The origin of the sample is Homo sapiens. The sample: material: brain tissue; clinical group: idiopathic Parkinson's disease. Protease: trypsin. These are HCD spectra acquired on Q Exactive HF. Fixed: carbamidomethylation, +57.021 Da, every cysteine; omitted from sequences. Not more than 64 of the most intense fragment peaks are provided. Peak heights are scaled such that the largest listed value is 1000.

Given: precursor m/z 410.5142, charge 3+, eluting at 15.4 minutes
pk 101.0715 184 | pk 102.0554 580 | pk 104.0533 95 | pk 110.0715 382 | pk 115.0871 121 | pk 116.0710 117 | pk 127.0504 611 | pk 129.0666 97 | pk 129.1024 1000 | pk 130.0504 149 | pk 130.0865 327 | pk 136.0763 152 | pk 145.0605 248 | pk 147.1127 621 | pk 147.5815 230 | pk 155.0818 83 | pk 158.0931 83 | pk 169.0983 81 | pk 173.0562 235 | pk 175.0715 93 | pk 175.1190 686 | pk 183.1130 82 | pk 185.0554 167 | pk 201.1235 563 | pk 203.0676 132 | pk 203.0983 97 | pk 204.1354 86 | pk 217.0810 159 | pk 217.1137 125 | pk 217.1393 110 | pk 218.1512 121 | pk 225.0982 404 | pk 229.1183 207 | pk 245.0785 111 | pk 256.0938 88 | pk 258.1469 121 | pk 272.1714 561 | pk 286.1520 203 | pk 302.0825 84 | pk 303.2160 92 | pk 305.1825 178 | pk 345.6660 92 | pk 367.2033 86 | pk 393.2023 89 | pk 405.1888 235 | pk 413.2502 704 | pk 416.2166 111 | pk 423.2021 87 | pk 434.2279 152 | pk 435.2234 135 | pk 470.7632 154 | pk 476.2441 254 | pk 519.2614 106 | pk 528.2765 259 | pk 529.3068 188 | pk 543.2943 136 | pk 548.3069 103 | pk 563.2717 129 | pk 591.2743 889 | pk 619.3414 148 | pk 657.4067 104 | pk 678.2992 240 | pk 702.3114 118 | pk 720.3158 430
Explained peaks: 147.11 y1 | 218.15 y2 | 305.18 y3 | 434.23 y4 | 563.27 y5 | 678.30 y6 | 225.10 b2 | 423.20 b4 | 129.10 y1-H2O | 130.09 y1-NH3 | 201.12 y2-NH3 | 416.22 y4-H2O | 405.19 b4-H2O | 203.10 b4-H2O 2+ | 102.06 imm E | 110.07 imm H
Candidate sequences:
1. HSPTEDEESAK [99%]
Molecular formula: C49H76N14O23
Mass error: -0.0 ppm
Explained intensity: 35%
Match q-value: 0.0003
Taxon: Homo sapiens
Precursor neutral mass: 1228.521 Da
Order not fixed by the main ion series: H1-S2, P3-T4